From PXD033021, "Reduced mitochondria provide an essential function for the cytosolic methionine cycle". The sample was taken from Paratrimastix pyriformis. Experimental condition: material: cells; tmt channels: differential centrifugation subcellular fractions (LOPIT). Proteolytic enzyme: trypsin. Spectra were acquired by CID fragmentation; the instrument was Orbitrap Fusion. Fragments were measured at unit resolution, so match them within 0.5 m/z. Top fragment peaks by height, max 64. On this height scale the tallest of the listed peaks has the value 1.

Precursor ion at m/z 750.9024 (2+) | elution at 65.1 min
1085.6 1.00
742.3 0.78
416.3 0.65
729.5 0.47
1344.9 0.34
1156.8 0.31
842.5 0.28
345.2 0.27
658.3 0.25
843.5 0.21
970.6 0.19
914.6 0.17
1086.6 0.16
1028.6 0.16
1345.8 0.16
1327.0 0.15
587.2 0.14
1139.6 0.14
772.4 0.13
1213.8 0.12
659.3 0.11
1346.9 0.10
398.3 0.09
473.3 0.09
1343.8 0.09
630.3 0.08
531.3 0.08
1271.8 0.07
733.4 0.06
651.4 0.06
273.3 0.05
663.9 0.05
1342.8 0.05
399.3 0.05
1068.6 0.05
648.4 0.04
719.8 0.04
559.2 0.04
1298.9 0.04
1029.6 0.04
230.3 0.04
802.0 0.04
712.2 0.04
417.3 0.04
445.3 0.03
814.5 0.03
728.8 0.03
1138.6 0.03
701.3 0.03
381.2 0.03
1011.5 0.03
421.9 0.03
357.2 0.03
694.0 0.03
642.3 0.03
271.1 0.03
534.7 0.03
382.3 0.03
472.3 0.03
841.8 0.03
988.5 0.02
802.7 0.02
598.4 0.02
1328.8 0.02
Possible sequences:
1. [+229.1629]-DQNAALQDQLR (prob. 0.99)
Modified residues: a TMT 6/10/11-plex tag on the N-terminus | Molecular formula: C59[13C]4H106N19[15N]O22 | Intensity explained: 75% | Bonds covered: 9 of 10 | Protein's organism: Paratrimastix pyriformis | Order not fixed by the main ion series: L10-R11
Explained peaks:
mz,ion
1085.6,b8
742.3,prec-H2O^2+
416.3,y3
729.5,b5
1156.8,y10
842.5,b6
345.2,b1
658.3,b4
843.5,y7
970.6,b7
914.6,y8
1086.6,b8 iso1
1028.6,y9
587.2,b3
1139.6,y10-NH3
772.4,y6
1213.8,b9
398.3,y3-H2O
473.3,b2
630.3,a4
531.3,y4
1068.6,b8-NH3
1029.6,y9 iso1
417.3,y3 iso1
445.3,a2
814.5,a6
1138.6,y10-H2O
642.3,y5-NH3
271.1,y2-NH3